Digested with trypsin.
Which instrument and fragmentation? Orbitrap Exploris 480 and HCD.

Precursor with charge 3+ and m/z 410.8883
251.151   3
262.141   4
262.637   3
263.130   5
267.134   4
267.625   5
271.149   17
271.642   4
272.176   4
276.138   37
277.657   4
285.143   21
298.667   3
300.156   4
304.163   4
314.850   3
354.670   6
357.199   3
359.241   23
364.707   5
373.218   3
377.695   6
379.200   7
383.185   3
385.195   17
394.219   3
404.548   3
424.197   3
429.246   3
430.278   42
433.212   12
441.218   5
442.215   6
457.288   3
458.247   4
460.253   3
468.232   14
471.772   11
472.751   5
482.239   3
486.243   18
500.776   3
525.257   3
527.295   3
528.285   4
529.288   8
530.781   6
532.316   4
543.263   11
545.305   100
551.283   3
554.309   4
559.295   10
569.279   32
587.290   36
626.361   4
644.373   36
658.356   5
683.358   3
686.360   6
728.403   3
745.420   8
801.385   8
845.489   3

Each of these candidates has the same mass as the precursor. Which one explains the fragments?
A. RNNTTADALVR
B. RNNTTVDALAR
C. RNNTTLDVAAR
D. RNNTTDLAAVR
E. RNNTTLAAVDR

B
Number of matched b and y ions: 7 for A, 12 for B, 7 for C, 7 for D and 8 for E.

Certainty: 0.99
Fragment matches: 271.149 -> b2 | 285.143 -> b5-H2O 2+ | 300.156 -> int DAL | 357.199 -> a3 | 359.241 -> y3 | 373.218 -> y7 2+ | 385.195 -> b3 | 430.278 -> y4 | 458.247 -> a4 | 468.232 -> b4-H2O | 486.243 -> b4 | 527.295 -> y5-H2O | 545.305 -> y5 | 559.295 -> a5 | 569.279 -> b5-H2O | 587.290 -> b5 | 626.361 -> y6-H2O | 644.373 -> y6 | 686.360 -> b6 | 745.420 -> y7 | 801.385 -> b7